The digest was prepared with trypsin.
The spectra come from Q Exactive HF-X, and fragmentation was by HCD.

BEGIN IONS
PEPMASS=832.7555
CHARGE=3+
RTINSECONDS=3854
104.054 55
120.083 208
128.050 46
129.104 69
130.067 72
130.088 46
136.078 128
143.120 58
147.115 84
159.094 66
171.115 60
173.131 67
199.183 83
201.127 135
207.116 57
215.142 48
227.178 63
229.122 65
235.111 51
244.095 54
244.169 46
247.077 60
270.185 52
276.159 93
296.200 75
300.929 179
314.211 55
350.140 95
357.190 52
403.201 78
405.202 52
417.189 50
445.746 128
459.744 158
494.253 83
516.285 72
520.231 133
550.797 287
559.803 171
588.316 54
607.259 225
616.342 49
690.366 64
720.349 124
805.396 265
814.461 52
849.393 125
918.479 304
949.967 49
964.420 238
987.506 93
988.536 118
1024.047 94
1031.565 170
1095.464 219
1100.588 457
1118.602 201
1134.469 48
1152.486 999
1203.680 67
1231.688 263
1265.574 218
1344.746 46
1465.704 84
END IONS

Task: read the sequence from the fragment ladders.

The 3+ precursor at m/z 832.7555 corresponds to a neutral mass of 2495.245 Da.

y series (read from the C-terminus; start 19.018, water plus a proton):
y1 147.115: +128.097 = K
y2 276.159: +129.044 = E
y3 405.202: +129.043 = E
y4 520.231: +115.029 = D
y5 607.259: +87.028 = S
y6 720.349: +113.090 = L/I
y7 849.393: +129.044 = E
y8 964.420: +115.027 = D
y9 1095.464: +131.044 = M
y10 1152.486: +57.022 = G
y11 1265.574: +113.088 = L/I
From the last y ion to the whole peptide (MH+): 1230.68 = unidentified residues

With a proton (1.007) as the starting point, the b ladder from the N-terminus reads:
b(n) 690.366: +689.359 = unidentified residues
b(n) 805.396: +115.030 = D
b(n) 918.479: +113.083 = L/I
b(n) 1031.565: +113.086 = L/I
b(n) 1118.602: +87.037 = S
b(n) 1231.688: +113.086 = L/I

Partial sequence: <gap 689.359>DLLSLLGMDELSDEEK. Any L could be I.

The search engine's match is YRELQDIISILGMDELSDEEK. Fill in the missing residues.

689.359 = YRELQ (calculated 689.350)
Total: 2495.210 Da calculated, 2495.245 Da from the precursor.

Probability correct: 0.99
Peaks accounted for:
104.054	immonium M
129.104	y1-H2O
130.088	y1-NH3
136.078	immonium Y
143.120	LG-CO internal
147.115	y1
171.115	LG internal
173.131	IS-CO internal
199.183	II-CO internal
201.127	IS internal
227.178	II internal
229.122	DI internal
244.095	QD internal
247.077	MD internal
276.159	y2
296.200	IIS-H2O internal
314.211	IIS internal
403.201	b6++
405.202	y3
459.744	b7++
516.285	b8++
520.231	y4
550.797	b9-H2O++
559.803	b9++
607.259	y5
616.342	b10++
690.366	b5
720.349	y6
805.396	b6
849.393	y7
918.479	b7
964.420	y8
1031.565	b8
1095.464	y9
1100.588	b9-H2O
1118.602	b9
1134.469	y10-H2O
1152.486	y10
1203.680	a10
1231.688	b10
1265.574	y11